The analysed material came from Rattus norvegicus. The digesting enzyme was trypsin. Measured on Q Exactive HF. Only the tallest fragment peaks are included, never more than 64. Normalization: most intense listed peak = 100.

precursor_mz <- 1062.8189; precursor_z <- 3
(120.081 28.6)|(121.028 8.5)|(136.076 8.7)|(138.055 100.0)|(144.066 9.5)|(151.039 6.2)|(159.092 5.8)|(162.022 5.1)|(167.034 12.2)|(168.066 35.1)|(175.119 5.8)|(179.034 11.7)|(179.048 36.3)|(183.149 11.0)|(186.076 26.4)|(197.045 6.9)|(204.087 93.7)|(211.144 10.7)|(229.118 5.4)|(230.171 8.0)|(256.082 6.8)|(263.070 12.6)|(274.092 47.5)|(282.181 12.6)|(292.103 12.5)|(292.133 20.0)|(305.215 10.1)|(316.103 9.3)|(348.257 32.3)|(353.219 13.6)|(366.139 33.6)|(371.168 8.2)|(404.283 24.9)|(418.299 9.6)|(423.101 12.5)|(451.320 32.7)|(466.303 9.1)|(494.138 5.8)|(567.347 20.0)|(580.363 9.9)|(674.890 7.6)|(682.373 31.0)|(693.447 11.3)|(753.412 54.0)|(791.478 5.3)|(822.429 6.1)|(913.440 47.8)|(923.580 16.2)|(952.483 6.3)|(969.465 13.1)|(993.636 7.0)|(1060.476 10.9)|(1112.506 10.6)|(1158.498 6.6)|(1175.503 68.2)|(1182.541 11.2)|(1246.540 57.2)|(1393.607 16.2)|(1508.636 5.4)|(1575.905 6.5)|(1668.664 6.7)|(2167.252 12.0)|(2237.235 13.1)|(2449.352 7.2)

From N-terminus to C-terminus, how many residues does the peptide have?
The peptide has 24 residues.

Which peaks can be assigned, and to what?
y1 at 179.048; y2 at 292.133; b1 at 404.283; b2 at 567.347; b3 at 682.373; b4 at 753.412; b5 at 913.440; b6 at 1060.476; b7 at 1175.503; b8 at 1246.540; b9 at 1393.607; b10 at 1508.636; b11 at 1668.664; b8-64 at 1182.541; PLA internal at 282.181; PLAA internal at 353.219; NQQ internal at 371.168; C[Carbamidomethyl]M[Oxidation]D internal at 423.101; PLAAL internal at 466.303; DAC[Carbamidomethyl]M[Oxidation] internal at 494.138; imm. F at 120.081; imm. Y at 136.076; tag ion at 305.215

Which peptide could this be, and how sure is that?
[TMTpro]-VYDAC[Carbamidomethyl]M[Oxidation]DAFDC[Carbamidomethyl]LPLAALMNQQFLC[Carbamidomethyl] [0.99]

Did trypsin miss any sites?
No, none.

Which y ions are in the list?
y1 and y2.